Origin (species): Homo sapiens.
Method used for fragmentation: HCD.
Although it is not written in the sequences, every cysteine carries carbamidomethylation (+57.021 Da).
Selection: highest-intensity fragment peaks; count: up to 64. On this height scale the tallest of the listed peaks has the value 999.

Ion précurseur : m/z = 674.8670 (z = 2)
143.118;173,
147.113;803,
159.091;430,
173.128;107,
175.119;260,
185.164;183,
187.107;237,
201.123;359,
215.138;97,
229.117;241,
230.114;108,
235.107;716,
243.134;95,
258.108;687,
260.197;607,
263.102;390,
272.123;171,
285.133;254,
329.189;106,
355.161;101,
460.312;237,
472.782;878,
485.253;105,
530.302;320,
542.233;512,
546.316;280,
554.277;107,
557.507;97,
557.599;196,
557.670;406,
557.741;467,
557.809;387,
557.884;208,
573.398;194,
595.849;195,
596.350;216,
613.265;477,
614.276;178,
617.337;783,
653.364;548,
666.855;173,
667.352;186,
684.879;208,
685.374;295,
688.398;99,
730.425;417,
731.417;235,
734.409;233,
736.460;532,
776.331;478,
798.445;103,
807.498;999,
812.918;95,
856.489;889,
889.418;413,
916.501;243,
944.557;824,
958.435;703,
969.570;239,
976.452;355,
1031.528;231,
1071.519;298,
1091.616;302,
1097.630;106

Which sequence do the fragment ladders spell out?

The 2+ precursor at m/z 674.8670 corresponds to a neutral mass of 1347.719 Da.

Stepping through the y ions from the C-terminus, beginning from water plus a proton (19.018):
y1 147.113: +128.095 = K
y2 260.197: +113.084 = L/I
y4 460.312: +200.115 = possibly L/I + S, or T + V (order not shown)
y5 573.398: +113.086 = L/I
y6 736.460: +163.062 = Y
y7 807.498: +71.038 = A
y8 944.557: +137.059 = H
y9 1091.616: +147.059 = F
From the end of the y ladder to the whole peptide (MH+): 257.11 = possibly A + W, or E + Q (order not shown)

For the b series, read from the N-terminus and start from a proton (1.007):
b2 258.108: +257.101 = possibly A + W, or C(+57.02) + P, or E + Q (order not shown)
b4 542.233: +284.125 = possibly F + H (order not shown)
b6 776.331: +234.098 = possibly A + Y, or F + S, or H + P (order not shown)
b7 889.418: +113.087 = L/I
b8 976.452: +87.034 = S
The last b ion falls 354.26 short of MH+ minus water, which corresponds to a stretch of undetermined residues

Joining the ladders at b 976.452 and y 260.197: 113.08 = L/I

These steps get as far as <gap 257.101>FHAYLSLLK, leaving the gaps open. Each L may be isoleucine.

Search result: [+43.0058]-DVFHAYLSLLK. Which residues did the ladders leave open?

257.101: [+43.0058]-DV, 257.101 by calculation
Total: 1347.719 Da calculated, 1347.719 Da from the precursor.

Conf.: 0.99
Annotation:
147.113 → y1+
260.197 → y2+
460.312 → y4+
573.398 → y5+
736.460 → y6+
807.498 → y7+
944.557 → y8+
472.782 → y8++
1091.616 → y9+
546.316 → y9++
595.849 → y10++
258.108 → b2+
542.233 → b4+
776.331 → b6+
889.418 → b7+
976.452 → b8+
958.435 → b8-H2O+
1071.519 → b9-H2O+
230.114 → a2+
173.128 → int. LS-CO
201.123 → int. LS
235.107 → int. AY
285.133 → int. FH
485.253 → int. HAYL
596.350 → y10++ 13C